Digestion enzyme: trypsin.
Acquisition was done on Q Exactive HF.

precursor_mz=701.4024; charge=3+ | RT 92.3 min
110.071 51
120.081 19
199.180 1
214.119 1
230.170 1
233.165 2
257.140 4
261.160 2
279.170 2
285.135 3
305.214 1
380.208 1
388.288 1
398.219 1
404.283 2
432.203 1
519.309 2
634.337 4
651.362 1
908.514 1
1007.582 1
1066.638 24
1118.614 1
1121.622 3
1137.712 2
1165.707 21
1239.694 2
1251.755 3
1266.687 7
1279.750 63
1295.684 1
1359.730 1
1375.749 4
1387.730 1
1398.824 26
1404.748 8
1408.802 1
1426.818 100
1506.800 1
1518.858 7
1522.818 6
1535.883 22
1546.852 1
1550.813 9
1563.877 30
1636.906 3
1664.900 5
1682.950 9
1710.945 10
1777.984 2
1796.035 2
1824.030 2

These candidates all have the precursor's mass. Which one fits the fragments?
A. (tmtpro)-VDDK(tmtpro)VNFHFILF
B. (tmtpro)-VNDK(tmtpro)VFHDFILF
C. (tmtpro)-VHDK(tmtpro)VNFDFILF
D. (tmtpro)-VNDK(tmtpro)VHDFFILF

A: (tmtpro)-VDDK(tmtpro)VNFHFILF. How many b and y ions match? 11 for A, 5 for B, 5 for C and 5 for D.

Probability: 99%
Fragment assignments:
- 1426.82: b7
- 1279.75: b6
- 110.07: H immonium
- 1563.88: b8
- 1398.82: a7
- 1066.64: b4
- 1535.88: a8
- 1165.71: b5
- 120.08: F immonium
- 1710.95: b9
- 1682.95: a9
- 257.14: internal FH-CO
- 634.34: b3
- 285.14: internal FH
- 1251.76: a6
- 519.31: b2
- 1824.03: b10
- 1137.71: a5
- 1796.04: a10
- 404.28: b1
- 261.16: y2-H2O
- 279.17: y2
- 305.21: cleaved tag
- 1546.85: b8-NH3
- 214.12: internal VN
- 1408.80: b7-H2O
- 398.22: internal HFI
- 432.20: internal FHF